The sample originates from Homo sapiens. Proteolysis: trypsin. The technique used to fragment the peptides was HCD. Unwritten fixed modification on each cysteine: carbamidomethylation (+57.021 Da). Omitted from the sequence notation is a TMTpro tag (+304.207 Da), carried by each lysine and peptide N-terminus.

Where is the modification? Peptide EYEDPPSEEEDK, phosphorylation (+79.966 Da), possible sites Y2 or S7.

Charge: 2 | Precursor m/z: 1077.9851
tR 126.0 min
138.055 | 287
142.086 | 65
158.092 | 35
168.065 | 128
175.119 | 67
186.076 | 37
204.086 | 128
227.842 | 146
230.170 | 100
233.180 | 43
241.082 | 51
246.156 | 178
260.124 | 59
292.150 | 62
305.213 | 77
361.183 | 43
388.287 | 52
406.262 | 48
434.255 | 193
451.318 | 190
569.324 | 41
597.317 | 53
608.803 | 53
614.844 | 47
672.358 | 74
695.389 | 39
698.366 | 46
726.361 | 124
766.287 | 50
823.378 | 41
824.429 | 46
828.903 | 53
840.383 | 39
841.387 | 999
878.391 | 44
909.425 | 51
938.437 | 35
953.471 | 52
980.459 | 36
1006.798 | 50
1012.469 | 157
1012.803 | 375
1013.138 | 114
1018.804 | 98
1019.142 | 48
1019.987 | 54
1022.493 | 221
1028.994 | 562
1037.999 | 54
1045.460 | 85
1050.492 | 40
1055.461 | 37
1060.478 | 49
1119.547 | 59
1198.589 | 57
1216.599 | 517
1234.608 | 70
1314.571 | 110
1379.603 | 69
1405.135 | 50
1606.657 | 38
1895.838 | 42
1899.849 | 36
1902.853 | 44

So it is S7: EYEDPPS(+79.97)EEEDK. A fit to b(3) at 726.361, b(4) at 841.387 and y(8) at 1314.571 is obtained with S7 and not with Y2.

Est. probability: 99%
Peak identities: y(1) at 451.318; y(3) at 695.389; y(4) at 824.429; y(5) at 953.471; y(8) at 1314.571; b(1) at 434.255; b(2) at 597.317; b(3) at 726.361; b(4) at 841.387; b(5) at 938.437; y(6)-98 at 1022.493; y(7)-98 at 1119.547; y(8)-98 at 1216.599; y(8)-98^2 at 608.803; b(4)-18 at 823.378; b(11)-98 at 1606.657; a(1) at 406.262; a(2) at 569.324; a(3) at 698.366; prec-98^2 at 1028.994; tag ion at 305.213